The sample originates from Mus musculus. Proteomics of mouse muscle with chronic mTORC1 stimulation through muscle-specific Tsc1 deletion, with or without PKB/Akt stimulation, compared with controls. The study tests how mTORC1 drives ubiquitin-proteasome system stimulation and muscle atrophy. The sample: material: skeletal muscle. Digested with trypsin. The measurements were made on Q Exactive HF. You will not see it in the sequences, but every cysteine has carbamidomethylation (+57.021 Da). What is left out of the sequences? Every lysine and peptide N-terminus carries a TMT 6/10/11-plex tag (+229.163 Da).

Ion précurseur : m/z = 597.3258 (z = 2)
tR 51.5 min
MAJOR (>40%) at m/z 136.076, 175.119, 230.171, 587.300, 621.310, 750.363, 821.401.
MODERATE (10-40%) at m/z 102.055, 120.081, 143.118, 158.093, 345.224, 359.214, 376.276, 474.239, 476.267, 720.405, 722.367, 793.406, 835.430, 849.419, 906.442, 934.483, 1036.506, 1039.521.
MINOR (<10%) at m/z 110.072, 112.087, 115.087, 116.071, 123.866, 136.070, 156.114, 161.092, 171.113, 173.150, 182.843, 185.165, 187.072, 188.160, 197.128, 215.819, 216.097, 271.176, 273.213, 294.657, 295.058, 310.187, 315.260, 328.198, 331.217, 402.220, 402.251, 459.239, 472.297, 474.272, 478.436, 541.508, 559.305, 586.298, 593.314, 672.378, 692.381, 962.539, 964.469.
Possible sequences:
1) EDFVEAVR - 0.98
Formula: C50[13C]4H85N12[15N]O17
Calculated mass: 1192.6291 Da
Protein match: Ankyrin repeat and BTB/POZ domain-containing protein 1 (Abtb1, Q99LJ2)
Taxon: Mus musculus
Precursor neutral mass: 1192.637 Da
Interpreted peaks:
  102.055 imm E
  112.087 imm R-17
  120.081 imm F
  158.093 y1-17
  175.119 y1
  230.171 whole tag
  328.198 y3-17
  331.217 a1
  345.224 y3
  359.214 b1
  474.239 b2
  474.272 y4
  593.314 a3
  621.310 b3
  720.405 y6
  835.430 y7
  849.419 b5